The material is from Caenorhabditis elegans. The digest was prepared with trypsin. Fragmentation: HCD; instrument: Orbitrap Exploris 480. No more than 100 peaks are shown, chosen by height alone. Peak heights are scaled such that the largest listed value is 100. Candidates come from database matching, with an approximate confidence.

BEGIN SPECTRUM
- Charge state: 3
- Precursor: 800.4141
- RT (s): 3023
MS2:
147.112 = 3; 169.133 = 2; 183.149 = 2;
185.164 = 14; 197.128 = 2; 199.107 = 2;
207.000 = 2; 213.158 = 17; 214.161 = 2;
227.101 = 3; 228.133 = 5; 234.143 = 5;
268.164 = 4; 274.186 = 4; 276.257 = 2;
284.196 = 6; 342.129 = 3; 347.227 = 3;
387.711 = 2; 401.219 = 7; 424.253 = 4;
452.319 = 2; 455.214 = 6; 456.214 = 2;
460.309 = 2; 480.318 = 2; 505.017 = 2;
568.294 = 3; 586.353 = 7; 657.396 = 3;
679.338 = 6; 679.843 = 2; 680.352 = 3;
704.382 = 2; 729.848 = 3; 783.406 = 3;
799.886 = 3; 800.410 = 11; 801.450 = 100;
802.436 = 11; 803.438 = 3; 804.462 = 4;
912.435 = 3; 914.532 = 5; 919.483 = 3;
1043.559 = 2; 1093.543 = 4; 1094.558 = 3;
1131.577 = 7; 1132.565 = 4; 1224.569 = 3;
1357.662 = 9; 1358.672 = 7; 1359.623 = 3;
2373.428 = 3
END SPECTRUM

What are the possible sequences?
#1 IVAPVVQSM[Oxidation]TPEGC[Carbamidomethyl]IPDEILSK (confident)

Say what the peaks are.
147.112 (y1), 169.133 (int PV-CO), 185.164 (a2), 197.128 (int PV), 199.107 (int TP), 213.158 (b2), 214.161 (b2 iso1), 227.101 (int PE), 228.133 (int VQ), 234.143 (y2), 268.164 (int VAP), 284.196 (b3), 342.129 (int PDE), 347.227 (y3), 401.219 (y7++), 424.253 (int PVVQ), 452.319 (a5), 455.214 (int IPDE), 456.214 (int IPDE iso1), 460.309 (y4), 480.318 (b5), 568.294 (int PDEIL), 679.338 (y12++), 679.843 (y12++ iso1), 704.382 (y6), 729.848 (y13++), 800.410 (precursor+++), 914.532 (y8), 1131.577 (y10), 1357.662 (y12), 1358.672 (y12 iso1)

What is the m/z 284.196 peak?
The peak at m/z 284.196 is assigned to b3, which represents the first 3 residues (IVA), charge 1+.